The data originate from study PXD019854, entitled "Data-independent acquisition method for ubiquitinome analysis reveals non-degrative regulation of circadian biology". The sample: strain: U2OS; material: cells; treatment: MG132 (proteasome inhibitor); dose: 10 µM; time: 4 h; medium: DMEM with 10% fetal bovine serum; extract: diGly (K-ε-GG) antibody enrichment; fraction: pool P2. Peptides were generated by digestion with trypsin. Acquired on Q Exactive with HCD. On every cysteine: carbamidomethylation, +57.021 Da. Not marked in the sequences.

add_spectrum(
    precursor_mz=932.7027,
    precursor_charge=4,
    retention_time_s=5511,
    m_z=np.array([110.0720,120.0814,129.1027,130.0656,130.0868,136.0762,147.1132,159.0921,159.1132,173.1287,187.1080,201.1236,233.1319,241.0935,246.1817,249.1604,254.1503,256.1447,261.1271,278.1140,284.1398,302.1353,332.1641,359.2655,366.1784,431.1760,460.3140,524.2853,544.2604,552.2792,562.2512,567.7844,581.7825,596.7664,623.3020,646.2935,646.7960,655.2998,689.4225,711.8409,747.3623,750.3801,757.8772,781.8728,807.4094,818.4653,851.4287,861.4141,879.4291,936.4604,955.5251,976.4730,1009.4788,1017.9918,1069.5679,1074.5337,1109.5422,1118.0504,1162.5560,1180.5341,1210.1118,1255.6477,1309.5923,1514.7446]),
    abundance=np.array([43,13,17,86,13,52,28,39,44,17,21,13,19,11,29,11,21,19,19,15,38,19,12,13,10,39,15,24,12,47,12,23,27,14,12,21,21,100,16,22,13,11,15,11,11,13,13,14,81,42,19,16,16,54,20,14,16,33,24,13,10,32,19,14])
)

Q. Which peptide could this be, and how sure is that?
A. SVDLHPTEPWM(ox)LASLYNGSVCVWNHETQTLVK
Confidence: 0.99

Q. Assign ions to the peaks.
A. 147.11 (y1) | 246.18 (y2) | 359.27 (y3) | 460.31 (y4) | 689.42 (y6) | 818.47 (y7) | 955.53 (y8) | 1069.57 (y9) | 1255.65 (y10) | 1514.74 (y12) | 757.88 (y12++) | 807.41 (y13++) | 936.46 (y16++) | 1017.99 (y17++) | 1074.53 (y18++) | 1118.05 (y19++) | 1210.11 (y21++) | 187.11 (b2) | 302.14 (b3) | 552.28 (b5) | 750.38 (b7) | 879.43 (b8) | 976.47 (b9) | 1162.56 (b10) | 581.78 (b10++) | 1309.59 (b11) | 655.30 (b11++) | 711.84 (b12++) | 747.36 (b13++) | 129.10 (y1-H2O) | 130.09 (y1-NH3) | 1009.48 (y17-NH3++) | 1109.54 (y19-NH3++) | 861.41 (b8-H2O) | 646.29 (b11-H2O++) | 781.87 (b14-H2O++) | 159.11 (a2) | 524.29 (a5) | 851.43 (a8) | 173.13 (internal SL-CO) | 201.12 (internal SL) | 233.13 (internal M(ox)L-CO) | 256.14 (internal PW-CO) | 261.13 (internal M(ox)L) | 278.11 (internal YN) | 284.14 (internal PW) | 332.16 (internal M(ox)LA) | 366.18 (internal DLH) | 431.18 (internal PWM(ox)) | 544.26 (internal PWM(ox)L) | 110.07 (H immonium) | 136.08 (Y immonium) | 159.09 (W immonium) | 646.80 (b11-H2O++ M+1)

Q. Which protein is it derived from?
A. Coatomer subunit beta' (COPB2, P35606), residues 20 to 51.

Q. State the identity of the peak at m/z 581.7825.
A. The peak at m/z 581.7825 is assigned to b10++, which represents the first 10 residues (SVDLHPTEPW), charge 2+.

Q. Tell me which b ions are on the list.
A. b2, b3, b5, b7, b8, b9, b10, b11, b12 and b13.

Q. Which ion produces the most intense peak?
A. The identity of the m/z 655.2998 peak is b11++: the first 11 residues (SVDLHPTEPWM), charge 2+.